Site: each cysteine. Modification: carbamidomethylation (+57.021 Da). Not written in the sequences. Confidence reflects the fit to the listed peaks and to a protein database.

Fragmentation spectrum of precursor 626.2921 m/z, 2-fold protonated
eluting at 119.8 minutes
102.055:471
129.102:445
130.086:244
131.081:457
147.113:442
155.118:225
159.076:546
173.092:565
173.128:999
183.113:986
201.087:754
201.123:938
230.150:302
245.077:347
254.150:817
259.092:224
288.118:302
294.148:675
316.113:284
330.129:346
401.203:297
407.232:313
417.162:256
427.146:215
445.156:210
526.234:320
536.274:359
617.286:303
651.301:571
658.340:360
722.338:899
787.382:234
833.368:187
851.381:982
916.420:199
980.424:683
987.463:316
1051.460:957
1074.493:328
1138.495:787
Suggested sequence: LSAEEADEIM[+15.9949]K (near certain, 99%)
Calculated mass: 1250.5700 Da; Precursor mass error: -0.3 ppm; Matched intensity: 98%; Backbone bonds with an ion: 10 of 10; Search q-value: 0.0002; Protein match: BMA-MLC-3 (bma-mlc-3, A0A0I9N6H9); Residues: 114-124; Observed mass: 1250.570 Da
Marked peaks:
m/z 173.128: a2
m/z 183.113: b2-H2O
m/z 851.381: y7
m/z 1051.460: y9
m/z 201.123: b2
m/z 722.338: y6
m/z 254.150: b3-H2O
m/z 1138.495: y10
m/z 201.087: AE internal
m/z 980.424: y8
m/z 294.148: y2
m/z 651.301: y5
m/z 173.092: AE-CO internal
m/z 159.076: SA internal
m/z 102.055: Imm-E
m/z 131.081: SA-CO internal
m/z 129.102: y1-H2O
m/z 147.113: y1
m/z 658.340: y6-CH4SO
m/z 536.274: y4
m/z 245.077: DE internal
m/z 330.129: AEE internal
m/z 1074.493: y10-CH4SO
m/z 526.234: y9++
m/z 987.463: y9-CH4SO
m/z 407.232: y3
m/z 617.286: p-H2O++
m/z 230.150: y2-CH4SO
m/z 288.118: SAE internal
m/z 401.203: b4
m/z 316.113: EAD internal
m/z 417.162: SAEE internal
m/z 130.086: y1-NH3
m/z 787.382: y7-CH4SO
m/z 259.092: EE internal
m/z 445.156: EEAD internal
m/z 916.420: y8-CH4SO
m/z 833.368: y7-H2O

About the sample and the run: Biological source: Brugia malayi. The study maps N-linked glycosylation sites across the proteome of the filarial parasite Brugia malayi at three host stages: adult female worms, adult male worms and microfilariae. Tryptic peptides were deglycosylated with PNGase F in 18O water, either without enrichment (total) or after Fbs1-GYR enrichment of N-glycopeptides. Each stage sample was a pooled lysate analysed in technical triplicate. Recorded for this sample: material: whole worms; time: adult male; treatment: PNGase F deglycosylation in 18O water; extract: total tryptic peptides (no enrichment). Proteins were cut into peptides with trypsin. Measured on Q Exactive.